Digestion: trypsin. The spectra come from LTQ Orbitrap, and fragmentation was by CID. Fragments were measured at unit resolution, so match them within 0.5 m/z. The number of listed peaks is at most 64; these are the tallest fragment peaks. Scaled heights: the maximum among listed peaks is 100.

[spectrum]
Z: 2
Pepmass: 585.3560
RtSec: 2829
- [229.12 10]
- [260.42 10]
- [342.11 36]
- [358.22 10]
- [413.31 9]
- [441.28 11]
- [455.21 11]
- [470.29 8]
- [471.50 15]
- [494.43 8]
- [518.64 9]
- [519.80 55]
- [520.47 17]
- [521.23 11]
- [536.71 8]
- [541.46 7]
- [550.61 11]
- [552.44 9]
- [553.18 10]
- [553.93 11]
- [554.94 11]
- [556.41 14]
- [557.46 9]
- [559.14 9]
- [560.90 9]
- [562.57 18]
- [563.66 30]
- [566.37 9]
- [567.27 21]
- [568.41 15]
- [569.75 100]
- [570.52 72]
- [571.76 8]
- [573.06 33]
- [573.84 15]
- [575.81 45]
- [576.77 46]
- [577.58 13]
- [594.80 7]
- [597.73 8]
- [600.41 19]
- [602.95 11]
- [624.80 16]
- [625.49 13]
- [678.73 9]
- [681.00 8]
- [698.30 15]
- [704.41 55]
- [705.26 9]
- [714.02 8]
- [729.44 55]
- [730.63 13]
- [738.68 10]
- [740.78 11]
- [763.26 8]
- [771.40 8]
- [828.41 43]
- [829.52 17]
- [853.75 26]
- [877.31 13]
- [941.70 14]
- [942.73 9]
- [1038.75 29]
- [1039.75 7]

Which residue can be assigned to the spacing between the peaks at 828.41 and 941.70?
The residue mass of leucine or isoleucine (L/I) is 113.08, which matches the gap of 113.29.

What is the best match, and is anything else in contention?
MPIVEQLVLK [very strong, 99%]

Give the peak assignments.
600.41 y5
729.44 y6
828.41 y7
941.70 y8
471.50 y8(2+)
1038.75 y9
519.80 y9(2+)
229.12 b2
342.11 b3
441.28 b4
698.30 b6
413.31 a4
576.77 precursor-H2O(2+)
730.63 y6 13C
829.52 y7 13C
942.73 y8 13C
1039.75 y9 13C

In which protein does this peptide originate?
Exodeoxyribonuclease III (xthA, Q1MAJ3), residues 17 to 26.

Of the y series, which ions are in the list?
y5, y6, y7, y8 and y9.